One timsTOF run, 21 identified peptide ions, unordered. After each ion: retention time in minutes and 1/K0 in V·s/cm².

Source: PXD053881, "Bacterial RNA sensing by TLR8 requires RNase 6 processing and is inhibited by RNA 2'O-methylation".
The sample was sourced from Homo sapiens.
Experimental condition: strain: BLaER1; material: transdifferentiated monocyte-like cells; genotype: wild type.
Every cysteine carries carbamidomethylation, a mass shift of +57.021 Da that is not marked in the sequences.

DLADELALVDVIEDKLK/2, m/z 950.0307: 92.7 min, 1/K0 1.220
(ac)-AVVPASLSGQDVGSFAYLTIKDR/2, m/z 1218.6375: 86.2 min, 1/K0 1.418
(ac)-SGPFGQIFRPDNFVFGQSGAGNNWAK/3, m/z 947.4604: 88.1 min, 1/K0 1.008
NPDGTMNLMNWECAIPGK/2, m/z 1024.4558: 81.2 min, 1/K0 1.161
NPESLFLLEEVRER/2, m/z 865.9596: 70.6 min, 1/K0 1.142
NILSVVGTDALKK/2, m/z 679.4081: 57.1 min, 1/K0 1.010
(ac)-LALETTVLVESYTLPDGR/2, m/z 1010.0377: 88.6 min, 1/K0 1.257
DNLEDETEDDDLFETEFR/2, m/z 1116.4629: 78.9 min, 1/K0 1.182
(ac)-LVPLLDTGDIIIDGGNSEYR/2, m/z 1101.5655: 93.4 min, 1/K0 1.206
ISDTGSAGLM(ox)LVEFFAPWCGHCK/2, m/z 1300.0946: 90.7 min, 1/K0 1.480
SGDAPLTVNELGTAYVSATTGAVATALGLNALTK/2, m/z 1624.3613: 95.2 min, 1/K0 1.510
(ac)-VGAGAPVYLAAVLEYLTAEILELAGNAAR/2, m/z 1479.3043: 96.4 min, 1/K0 1.455
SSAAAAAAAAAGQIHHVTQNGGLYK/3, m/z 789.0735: 55.8 min, 1/K0 1.020
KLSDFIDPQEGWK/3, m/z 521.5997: 64.4 min, 1/K0 0.761
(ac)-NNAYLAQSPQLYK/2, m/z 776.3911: 54.9 min, 1/K0 1.036
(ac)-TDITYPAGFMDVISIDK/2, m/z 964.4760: 90.9 min, 1/K0 1.140
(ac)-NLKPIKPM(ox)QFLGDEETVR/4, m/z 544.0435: 58.1 min, 1/K0 0.832
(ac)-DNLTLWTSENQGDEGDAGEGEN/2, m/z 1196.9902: 78.9 min, 1/K0 1.211
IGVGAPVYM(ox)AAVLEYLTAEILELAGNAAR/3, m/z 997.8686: 95.5 min, 1/K0 1.193
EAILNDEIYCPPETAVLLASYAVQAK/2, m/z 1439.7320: 91.2 min, 1/K0 1.411
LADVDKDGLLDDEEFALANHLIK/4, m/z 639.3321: 80.1 min, 1/K0 0.926